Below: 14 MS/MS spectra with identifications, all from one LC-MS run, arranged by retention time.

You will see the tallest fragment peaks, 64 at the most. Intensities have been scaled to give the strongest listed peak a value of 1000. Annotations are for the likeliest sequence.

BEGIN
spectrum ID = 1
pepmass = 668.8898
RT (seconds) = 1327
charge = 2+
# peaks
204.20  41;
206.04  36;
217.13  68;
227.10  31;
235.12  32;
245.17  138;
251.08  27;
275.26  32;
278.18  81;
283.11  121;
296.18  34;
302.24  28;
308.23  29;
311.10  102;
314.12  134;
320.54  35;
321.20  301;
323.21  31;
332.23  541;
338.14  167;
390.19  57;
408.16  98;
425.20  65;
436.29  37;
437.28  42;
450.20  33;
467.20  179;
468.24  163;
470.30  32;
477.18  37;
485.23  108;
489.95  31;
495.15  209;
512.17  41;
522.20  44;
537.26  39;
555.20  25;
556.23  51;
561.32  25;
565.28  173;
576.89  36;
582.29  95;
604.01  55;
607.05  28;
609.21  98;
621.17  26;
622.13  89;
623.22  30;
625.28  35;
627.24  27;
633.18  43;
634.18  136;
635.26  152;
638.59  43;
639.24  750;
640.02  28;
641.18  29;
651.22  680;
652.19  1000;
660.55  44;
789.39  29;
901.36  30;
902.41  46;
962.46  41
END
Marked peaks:
y(2) +GK 204.20
y(3) +A 275.26
y(6) +ASQ 561.32
y(7)^2 +I 338.14
y(9) +IN 901.36
b(3) +KGH 323.21
b(4) +I 436.29
b(6)^2 +IN 332.23
a(4) 408.16
Rank 1: KGHIINIASQAGK
Certainty: fairly confident, 90%
Elemental formula: C58H101N19O17; Theoretical neutral mass: 1335.7623 Da; Explained intensity: 14%; From protein: Uncharacterized oxidoreductase YqjQ (yqjQ, P54554)

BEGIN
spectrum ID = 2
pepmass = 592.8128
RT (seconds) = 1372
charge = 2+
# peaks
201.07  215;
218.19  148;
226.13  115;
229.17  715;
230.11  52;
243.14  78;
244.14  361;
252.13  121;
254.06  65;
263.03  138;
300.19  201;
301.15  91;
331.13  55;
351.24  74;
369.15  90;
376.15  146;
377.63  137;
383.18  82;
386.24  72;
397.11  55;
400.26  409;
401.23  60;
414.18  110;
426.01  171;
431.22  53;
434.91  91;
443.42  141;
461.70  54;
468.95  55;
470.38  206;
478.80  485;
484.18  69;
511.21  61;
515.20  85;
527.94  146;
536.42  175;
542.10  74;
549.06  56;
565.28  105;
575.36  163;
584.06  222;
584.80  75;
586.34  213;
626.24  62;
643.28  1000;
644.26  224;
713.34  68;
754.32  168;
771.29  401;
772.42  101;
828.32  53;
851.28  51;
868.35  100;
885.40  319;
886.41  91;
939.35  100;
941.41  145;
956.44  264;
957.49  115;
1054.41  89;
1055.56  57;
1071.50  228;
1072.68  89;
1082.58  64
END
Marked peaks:
y(2) +PK 244.14
y(3) +R 400.26
y(4) +W 586.34
y(5) +G 643.28
y(6) +Q 771.29
y(7) +N 885.40
y(7)^2 443.42
y(8) +A 956.44
y(8)^2 478.80
y(9) +D 1071.50
y(9)^2 536.42
b(2) +LD 229.17
b(3) +A 300.19
b(4) +N 414.18
b(5) +Q 542.10
b(8) +GWR 941.41
y(2)-H2O 226.13
y(3)-NH3 383.18
y(5)-NH3 626.24
b(4)-NH3 397.11
a(2) 201.07
p-H2O^2 584.06
y(3)+i 401.23
y(5)+i 644.26
y(6)+i 772.42
y(7)+i 886.41
y(8)+i 957.49
y(9)+i 1072.68
Rank 1: LDANQGWRPK
Certainty: confident, 99%
Elemental formula: C52H81N17O15; Theoretical neutral mass: 1183.6098 Da; Explained intensity: 66%; From protein: L-Ala-D/L-Glu epimerase (ykfB, O34508)

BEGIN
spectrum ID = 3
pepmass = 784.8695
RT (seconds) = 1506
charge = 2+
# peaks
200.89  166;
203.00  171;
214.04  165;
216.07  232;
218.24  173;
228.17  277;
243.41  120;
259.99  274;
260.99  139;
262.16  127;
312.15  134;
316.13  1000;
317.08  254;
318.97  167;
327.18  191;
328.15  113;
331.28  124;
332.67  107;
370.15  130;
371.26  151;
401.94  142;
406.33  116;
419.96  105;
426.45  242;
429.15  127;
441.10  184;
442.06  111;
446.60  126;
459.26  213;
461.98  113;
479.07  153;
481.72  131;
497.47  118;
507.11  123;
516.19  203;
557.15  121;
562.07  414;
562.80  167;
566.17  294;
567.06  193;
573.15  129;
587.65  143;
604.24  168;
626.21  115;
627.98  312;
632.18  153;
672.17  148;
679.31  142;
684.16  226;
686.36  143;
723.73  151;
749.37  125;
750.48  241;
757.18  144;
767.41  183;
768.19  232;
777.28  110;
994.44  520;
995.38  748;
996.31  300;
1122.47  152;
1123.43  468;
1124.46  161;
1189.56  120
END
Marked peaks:
y(2) +AK 218.24
y(4) +C(+57.02)T 479.07
y(5) +S 566.17
y(6) +I 679.31
y(9) +GEE 994.44
y(10) +K 1122.47
y(10)^2 562.07
b(2) +SD 203.00
b(3) +I 316.13
b(6) +MKG 632.18
b(4)-H2O 429.15
b(5)-H2O 557.15
a(6) 604.24
Rank 1: SDIMKGEEISC(+57.02)TAK
Certainty: confident, 99%
Elemental formula: C63H109N17O25S2; Theoretical neutral mass: 1567.7222 Da; Explained intensity: 28%; From protein: tRNA-specific 2-thiouridylase MnmA (mnmA, O35020)

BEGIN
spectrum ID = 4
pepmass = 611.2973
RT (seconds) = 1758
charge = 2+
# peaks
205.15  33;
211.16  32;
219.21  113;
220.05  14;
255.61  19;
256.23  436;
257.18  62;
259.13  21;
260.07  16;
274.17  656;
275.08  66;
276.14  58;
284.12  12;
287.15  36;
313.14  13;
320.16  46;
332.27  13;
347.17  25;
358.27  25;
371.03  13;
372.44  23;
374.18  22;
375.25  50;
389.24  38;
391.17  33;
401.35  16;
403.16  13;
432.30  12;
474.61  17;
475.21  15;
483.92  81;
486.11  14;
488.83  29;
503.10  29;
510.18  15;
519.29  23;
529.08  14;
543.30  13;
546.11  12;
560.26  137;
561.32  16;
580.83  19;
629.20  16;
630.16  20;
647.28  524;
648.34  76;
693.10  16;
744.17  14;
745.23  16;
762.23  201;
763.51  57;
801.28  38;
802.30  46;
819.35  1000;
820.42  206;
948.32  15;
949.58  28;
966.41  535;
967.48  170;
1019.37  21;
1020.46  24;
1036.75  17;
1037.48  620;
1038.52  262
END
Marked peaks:
y(2) +VR 274.17
y(3) +D 389.24
y(4) +N 503.10
y(5) +G 560.26
y(6) +S 647.28
y(7) +D 762.23
y(8) +G 819.35
y(9) +F 966.41
y(9)^2 483.92
y(10) +A 1037.48
y(10)^2 519.29
b(3) +AIA 256.23
y(8)-H2O 801.28
y(8)-NH3 802.30
y(10)-NH3 1020.46
a(4) 375.25
y(5)+i 561.32
y(6)+i 648.34
y(8)+i 820.42
y(9)+i 967.48
y(10)+i 1038.52
Rank 1: AIAFGDSGNDVR
Certainty: confident, 99%
Elemental formula: C51H80N16O19; Theoretical neutral mass: 1220.5786 Da; Explained intensity: 82%; From protein: Kanosamine-6-phosphate phosphatase (ntdB, O07565)

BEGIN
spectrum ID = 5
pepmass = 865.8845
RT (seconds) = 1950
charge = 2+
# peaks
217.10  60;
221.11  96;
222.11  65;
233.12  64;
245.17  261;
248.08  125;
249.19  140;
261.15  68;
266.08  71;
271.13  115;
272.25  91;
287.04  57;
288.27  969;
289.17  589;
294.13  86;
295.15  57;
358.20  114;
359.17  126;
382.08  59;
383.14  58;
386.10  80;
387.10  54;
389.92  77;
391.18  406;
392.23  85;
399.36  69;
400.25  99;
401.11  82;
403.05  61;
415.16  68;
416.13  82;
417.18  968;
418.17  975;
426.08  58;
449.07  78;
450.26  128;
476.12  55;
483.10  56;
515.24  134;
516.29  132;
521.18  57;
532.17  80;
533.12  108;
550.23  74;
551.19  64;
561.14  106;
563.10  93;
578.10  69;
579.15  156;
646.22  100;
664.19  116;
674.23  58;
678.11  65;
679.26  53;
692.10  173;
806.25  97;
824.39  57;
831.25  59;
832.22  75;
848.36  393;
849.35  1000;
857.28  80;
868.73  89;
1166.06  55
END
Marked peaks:
y(2) +FK 294.13
y(3) +P 391.18
y(5) +GD 563.10
b(2) +QH 266.08
b(3) +H 403.05
b(2)-H2O 248.08
b(2)-NH3 249.19
b(3)-NH3 386.10
y(3)+i 392.23
Rank 1: QHHYEWATDGDPFK
Certainty: fairly confident, 95%
Elemental formula: C79H103N21O24; Theoretical neutral mass: 1729.7485 Da; Explained intensity: 11%; From protein: Uncharacterized protein YqeB (yqeB, P54447)

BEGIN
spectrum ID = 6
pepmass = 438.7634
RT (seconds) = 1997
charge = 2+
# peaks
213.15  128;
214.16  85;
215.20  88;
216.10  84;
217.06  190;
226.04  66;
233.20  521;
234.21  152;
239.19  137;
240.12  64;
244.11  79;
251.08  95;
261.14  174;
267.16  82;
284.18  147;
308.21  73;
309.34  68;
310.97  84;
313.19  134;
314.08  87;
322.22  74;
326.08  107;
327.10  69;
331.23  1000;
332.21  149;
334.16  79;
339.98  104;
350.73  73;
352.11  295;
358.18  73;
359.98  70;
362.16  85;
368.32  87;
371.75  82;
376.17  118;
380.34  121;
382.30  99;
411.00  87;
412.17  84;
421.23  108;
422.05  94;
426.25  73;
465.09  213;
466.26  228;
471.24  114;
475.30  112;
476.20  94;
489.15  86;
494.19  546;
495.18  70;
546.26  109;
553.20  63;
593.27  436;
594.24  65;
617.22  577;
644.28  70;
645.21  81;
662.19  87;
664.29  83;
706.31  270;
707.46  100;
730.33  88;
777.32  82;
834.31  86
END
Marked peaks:
y(3) +PSK 331.23
y(4) +Y 494.19
y(5) +V 593.27
y(6) +I 706.31
b(3) +GLI 284.18
b(5) +VY 546.26
b(7) +PS 730.33
y(2)-NH3 217.06
y(4)+i 495.18
y(5)+i 594.24
y(6)+i 707.46
Rank 1: GLIVYPSK
Certainty: confident, 99%
Elemental formula: C42H69N9O11; Theoretical neutral mass: 875.5117 Da; Explained intensity: 32%; From protein: Uncharacterized aminotransferase YodT (yodT, O34662)

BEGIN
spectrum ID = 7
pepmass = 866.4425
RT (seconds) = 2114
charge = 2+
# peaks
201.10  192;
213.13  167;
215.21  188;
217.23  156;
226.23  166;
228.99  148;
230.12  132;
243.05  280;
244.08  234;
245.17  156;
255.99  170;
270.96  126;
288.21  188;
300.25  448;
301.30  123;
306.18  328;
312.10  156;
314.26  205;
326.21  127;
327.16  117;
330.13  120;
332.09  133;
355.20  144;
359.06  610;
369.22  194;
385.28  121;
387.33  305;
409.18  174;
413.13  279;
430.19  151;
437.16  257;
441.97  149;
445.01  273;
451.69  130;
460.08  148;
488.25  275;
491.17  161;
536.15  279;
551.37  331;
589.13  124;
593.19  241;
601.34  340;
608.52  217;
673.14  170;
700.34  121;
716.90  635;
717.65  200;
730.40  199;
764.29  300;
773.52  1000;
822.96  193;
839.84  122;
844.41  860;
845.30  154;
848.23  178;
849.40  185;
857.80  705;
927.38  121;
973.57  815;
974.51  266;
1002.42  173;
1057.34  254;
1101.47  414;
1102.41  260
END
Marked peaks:
y(2) +LR 288.21
y(3) +A 359.06
y(4) +E 488.25
y(5) +L 601.34
y(6) +E 730.40
y(7) +N 844.41
y(8) +E 973.57
y(9) +K 1101.47
y(9)^2 551.37
y(12)^2 +SED 716.90
y(13)^2 +L 773.52
y(14)^2 +V 822.96
b(3) +SVL 300.25
b(4) +S 387.33
b(9) 1002.42
b(4)-H2O 369.22
p-H2O^2 857.80
y(7)+i 845.30
y(8)+i 974.51
y(9)+i 1102.41
Rank 1: SVLSEDKENELEALR
Certainty: confident, 99%
Elemental formula: C72H122N20O29; Theoretical neutral mass: 1730.8687 Da; Explained intensity: 51%; From protein: Polyketide synthase PksJ (pksJ, P40806)

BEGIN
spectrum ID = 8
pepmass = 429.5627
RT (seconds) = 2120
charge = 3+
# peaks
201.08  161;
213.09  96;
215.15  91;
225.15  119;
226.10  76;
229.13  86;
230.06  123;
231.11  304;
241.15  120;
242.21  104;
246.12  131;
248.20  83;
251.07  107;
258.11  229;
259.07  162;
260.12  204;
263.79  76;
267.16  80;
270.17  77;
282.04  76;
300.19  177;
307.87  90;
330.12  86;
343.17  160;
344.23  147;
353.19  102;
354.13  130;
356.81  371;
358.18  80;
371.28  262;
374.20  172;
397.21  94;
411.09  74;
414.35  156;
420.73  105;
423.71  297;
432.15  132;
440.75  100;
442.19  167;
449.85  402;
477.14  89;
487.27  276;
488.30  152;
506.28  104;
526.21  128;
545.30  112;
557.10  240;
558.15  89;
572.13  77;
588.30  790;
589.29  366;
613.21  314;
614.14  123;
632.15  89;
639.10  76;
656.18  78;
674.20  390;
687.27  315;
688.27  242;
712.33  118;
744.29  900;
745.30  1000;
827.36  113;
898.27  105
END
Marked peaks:
y(2) +LK 260.12
y(4) +HE 526.21
y(4)^2 263.79
y(5) +S 613.21
y(6) +V 712.33
y(6)^2 356.81
y(7) +D 827.36
y(7)^2 414.35
y(9)^2 +IA 506.28
b(6) 674.20
b(2)-H2O 258.11
b(4)-H2O 442.19
b(6)-H2O 656.18
b(8)-H2O^2 or y(8)-H2O^2 440.75
y(8)^2 or b(8)^2 449.85
y(8) or b(8) 898.27
p-H2O^3 423.71
y(5)+i 614.14
Rank 1: QFIADVSHELK
Certainty: confident, 99%
Elemental formula: C58H91N15O18; Theoretical neutral mass: 1285.6667 Da; Explained intensity: 29%; From protein: Sensor histidine kinase YclK (yclK, P94414)

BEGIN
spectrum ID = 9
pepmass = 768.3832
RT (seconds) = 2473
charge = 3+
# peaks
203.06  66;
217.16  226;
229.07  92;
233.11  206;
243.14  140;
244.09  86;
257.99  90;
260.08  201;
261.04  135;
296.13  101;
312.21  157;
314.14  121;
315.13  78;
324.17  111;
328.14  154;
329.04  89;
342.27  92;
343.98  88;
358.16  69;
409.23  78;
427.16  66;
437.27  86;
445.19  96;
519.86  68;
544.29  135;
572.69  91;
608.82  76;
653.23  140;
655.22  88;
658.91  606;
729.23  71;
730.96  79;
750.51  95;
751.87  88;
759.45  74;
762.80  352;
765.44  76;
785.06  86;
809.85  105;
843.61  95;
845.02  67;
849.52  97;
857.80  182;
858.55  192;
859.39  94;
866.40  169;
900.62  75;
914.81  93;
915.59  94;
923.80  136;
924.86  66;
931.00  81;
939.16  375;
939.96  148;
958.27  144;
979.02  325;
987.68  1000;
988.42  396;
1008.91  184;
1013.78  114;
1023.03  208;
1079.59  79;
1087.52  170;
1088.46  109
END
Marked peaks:
y(2) +LK 260.08
y(14)^2 939.16
y(15)^2 +P 987.68
y(15)^3 658.91
b(2) +ES 217.16
b(4) +IP 427.16
y(2)-NH3 243.14
b(4)-H2O 409.23
b(9)^2 or y(8)^2 544.29
b(15)^2 or y(7) 958.27
Rank 1: ESIPPYERDEERVWQELK
Certainty: fairly confident, 90%
Elemental formula: C102H155N27O34; Theoretical neutral mass: 2302.1230 Da; Explained intensity: 31%; From protein: ESX secretion system protein YukC (yukC, P71070)

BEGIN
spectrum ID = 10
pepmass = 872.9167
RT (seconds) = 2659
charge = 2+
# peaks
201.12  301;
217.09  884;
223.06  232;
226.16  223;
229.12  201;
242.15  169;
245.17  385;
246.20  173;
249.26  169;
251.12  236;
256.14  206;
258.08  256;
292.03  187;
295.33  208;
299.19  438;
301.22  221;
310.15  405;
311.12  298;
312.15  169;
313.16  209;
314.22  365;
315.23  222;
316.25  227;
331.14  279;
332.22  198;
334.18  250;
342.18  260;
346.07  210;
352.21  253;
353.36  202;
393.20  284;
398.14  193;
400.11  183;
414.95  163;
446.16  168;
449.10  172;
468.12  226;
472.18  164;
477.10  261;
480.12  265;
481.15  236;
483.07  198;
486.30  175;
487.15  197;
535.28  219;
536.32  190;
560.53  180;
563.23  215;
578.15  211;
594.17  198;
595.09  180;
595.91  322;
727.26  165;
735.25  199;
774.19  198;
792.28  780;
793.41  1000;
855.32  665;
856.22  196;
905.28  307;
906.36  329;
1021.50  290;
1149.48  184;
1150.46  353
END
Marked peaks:
y(3) +MSR 393.20
y(7) 735.25
y(8) +G 792.28
y(9) +I 905.28
y(11) +ED 1149.48
b(2) +ML 245.17
b(5) +SYT 595.91
b(4)-H2O 477.10
b(5)-H2O 578.15
b(11)-H2O 1150.46
a(2) 217.09
Rank 1: MLSYTEDIGSAAIMSR
Certainty: fairly confident, 90%
Elemental formula: C73H121N19O26S2; Theoretical neutral mass: 1743.8172 Da; Explained intensity: 24%; From protein: Molybdenum cofactor biosynthesis protein B (moaB, O34457)

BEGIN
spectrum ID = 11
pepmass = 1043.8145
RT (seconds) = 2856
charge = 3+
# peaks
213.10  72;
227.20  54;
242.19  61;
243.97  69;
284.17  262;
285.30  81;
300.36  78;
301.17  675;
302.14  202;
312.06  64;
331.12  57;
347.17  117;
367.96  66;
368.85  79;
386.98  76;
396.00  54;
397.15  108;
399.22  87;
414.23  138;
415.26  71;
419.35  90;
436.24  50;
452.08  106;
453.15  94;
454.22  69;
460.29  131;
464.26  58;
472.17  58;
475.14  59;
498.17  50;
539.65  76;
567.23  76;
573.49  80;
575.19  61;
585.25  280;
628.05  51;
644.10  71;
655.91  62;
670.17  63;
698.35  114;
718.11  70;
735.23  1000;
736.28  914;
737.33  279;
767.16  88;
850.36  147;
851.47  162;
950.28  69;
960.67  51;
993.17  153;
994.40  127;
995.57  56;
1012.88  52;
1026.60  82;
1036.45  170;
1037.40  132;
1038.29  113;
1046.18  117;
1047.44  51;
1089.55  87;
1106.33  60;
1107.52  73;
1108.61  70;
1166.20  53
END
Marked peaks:
y(3) +YNR 452.08
y(6) +PSV 735.23
y(7) +D 850.36
y(9) +SV 1036.45
b(3) +NGE 301.17
b(4) +I 414.23
b(19)^2 1047.44
b(4)-NH3 397.15
b(6)-NH3 567.23
b(7)-NH3 698.35
y(9)+i 1037.40
Rank 1: NGEILGMSSRPDFDPADYQSVDPSVYNR
Certainty: fairly confident, 90%
Elemental formula: C134H201N37O48S; Theoretical neutral mass: 3128.4145 Da; Explained intensity: 33%; From protein: Stage V sporulation protein D (spoVD, Q03524)

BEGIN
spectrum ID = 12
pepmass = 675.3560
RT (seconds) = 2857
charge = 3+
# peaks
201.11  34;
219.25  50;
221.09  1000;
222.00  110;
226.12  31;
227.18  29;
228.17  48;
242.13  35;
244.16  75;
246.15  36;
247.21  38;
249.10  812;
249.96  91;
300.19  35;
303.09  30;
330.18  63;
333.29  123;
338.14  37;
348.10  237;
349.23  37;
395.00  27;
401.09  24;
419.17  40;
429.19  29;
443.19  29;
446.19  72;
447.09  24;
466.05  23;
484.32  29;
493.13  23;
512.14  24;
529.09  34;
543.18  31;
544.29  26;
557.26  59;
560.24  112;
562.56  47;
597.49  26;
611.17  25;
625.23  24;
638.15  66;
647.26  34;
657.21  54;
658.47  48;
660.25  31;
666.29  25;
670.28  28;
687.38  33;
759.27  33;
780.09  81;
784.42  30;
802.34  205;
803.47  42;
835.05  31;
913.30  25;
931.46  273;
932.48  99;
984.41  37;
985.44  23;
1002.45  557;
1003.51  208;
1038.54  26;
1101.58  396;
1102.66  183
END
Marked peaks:
y(2) +PK 244.16
y(6) 660.25
y(9)^2 +HAV 484.32
y(10) +A 1038.54
y(13)^2 +VHV 687.38
y(15)^2 +NA 780.09
b(3) +(-17.03)-QIL 338.14
y(2)-H2O 226.12
Rank 1: (-17.03)-QILQNAVHVAHAVGNNMPK
Certainty: fairly confident, 90%
Elemental formula: C88H142N28O25S; Theoretical neutral mass: 2023.0422 Da; Explained intensity: 5%; From protein: Probable phosphate butyryltransferase (yqiS, P54530)

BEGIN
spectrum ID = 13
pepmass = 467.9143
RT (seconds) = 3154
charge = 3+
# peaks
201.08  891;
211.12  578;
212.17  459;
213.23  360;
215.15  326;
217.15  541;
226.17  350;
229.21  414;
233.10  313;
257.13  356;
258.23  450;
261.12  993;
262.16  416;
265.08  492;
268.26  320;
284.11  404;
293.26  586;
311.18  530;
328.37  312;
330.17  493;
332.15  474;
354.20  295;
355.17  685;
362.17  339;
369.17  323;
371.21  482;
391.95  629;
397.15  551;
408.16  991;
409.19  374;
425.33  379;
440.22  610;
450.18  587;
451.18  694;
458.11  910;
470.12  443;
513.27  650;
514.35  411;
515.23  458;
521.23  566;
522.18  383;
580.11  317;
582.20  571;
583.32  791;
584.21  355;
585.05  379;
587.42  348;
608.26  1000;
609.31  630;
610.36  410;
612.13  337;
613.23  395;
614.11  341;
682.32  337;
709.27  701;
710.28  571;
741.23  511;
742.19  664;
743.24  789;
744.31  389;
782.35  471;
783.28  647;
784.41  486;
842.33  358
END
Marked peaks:
y(2) +NK 261.12
y(3) +F 408.16
y(4) +I 521.23
y(5) +S 608.26
y(6) +T 709.27
y(6)^2 355.17
b(2) +SI 201.08
b(3) +E 330.17
b(5) +YS 580.11
y(3)+i 409.19
Rank 1: SIEYSLTSIFNK
Certainty: confident, 99%
Elemental formula: C64H100N14O21; Theoretical neutral mass: 1400.7187 Da; Explained intensity: 21%; From protein: Transcriptional regulatory protein ComA (comA, P14204)

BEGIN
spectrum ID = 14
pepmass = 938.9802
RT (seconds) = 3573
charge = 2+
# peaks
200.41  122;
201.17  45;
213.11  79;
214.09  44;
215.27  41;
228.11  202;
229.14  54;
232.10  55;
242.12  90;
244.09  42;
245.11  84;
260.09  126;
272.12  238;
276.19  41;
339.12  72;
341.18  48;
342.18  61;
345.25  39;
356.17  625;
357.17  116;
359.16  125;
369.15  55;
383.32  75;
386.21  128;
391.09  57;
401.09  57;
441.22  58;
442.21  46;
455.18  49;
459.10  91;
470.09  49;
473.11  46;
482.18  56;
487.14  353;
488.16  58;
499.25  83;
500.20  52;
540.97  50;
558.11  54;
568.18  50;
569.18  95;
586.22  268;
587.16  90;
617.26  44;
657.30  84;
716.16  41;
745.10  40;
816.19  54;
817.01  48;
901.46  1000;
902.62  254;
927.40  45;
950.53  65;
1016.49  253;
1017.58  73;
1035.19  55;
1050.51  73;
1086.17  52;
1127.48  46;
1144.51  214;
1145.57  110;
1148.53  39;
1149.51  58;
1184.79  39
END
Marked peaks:
y(2) +PR 272.12
y(3) +N 386.21
y(4) +L 499.25
y(6) +AS 657.30
y(8) +PF 901.46
y(9) +D 1016.49
y(10) +Q 1144.51
b(2) +NI 228.11
b(3) +Q 356.17
b(4) +M 487.14
y(3)-NH3 369.15
y(4)-NH3 482.18
y(10)-NH3 1127.48
b(3)-NH3 339.12
b(4)-NH3 470.09
a(4) 459.10
b(5)-NH3 or y(5)-NH3 569.18
b(5) or y(5) 586.22
b(3)+i 357.17
b(4)+i 488.16
y(8)+i 902.62
y(9)+i 1017.58
y(10)+i 1145.57
Rank 1: NIQMVFQDPFASLNPR
Certainty: fairly confident, 90%
Elemental formula: C84H129N23O24S; Theoretical neutral mass: 1875.9302 Da; Explained intensity: 65%; From protein: Oligopeptide transport ATP-binding protein AppF (appF, P42065)

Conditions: The sample originates from Bacillus subtilis subsp. subtilis NCIB 3610 = ATCC 6051 = DSM 10. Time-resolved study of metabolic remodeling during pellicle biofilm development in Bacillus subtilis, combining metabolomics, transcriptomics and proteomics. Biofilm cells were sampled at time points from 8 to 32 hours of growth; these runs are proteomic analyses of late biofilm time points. Sample conditions: strain: NCIB 3610; material: pellicle biofilm cells; time: 32 h. Enzyme: trypsin. Fragmentation technique: HCD. Low-resolution MS/MS; allow 0.5 m/z on fragment masses.